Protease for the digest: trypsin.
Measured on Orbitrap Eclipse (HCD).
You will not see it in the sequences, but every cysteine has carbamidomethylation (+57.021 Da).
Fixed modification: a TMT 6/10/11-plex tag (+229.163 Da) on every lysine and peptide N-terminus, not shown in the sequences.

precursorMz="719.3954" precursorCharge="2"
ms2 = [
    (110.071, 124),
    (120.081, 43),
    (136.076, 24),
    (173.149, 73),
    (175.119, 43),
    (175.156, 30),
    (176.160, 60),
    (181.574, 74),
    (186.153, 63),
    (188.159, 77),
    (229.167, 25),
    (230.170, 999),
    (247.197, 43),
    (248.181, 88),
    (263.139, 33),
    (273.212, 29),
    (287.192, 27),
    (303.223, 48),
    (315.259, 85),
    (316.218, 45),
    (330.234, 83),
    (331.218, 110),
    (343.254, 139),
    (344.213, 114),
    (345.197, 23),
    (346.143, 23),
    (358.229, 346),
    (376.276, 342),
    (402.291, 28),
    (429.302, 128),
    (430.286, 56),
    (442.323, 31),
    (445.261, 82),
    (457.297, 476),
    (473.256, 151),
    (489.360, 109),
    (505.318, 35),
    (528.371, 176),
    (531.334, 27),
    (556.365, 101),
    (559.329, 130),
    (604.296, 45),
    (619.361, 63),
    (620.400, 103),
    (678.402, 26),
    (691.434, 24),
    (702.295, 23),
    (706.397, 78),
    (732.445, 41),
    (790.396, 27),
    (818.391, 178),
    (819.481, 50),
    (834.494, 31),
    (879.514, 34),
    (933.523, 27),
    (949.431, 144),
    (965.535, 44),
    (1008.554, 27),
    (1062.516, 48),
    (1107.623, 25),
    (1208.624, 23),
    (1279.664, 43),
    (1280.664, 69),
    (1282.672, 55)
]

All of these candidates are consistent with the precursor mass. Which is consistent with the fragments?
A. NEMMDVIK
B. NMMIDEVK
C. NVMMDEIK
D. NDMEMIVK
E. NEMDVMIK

The answer is E. Totals of matched b and y ions: 9 for A, 3 for B, 5 for C, 3 for D and 11 for E.

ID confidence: 99%
Peak identities:
- whole tag, 230.170
- a1, 316.218
- b1, 344.213
- internal MDV, 346.143
- y1, 376.276
- a2, 445.261
- b2, 473.256
- y2, 489.360
- b3, 604.296
- y3, 620.400
- b4-NH3, 702.295
- a5, 790.396
- b5, 818.391
- y5, 834.494
- b6, 949.431
- y6, 965.535
- b7, 1062.516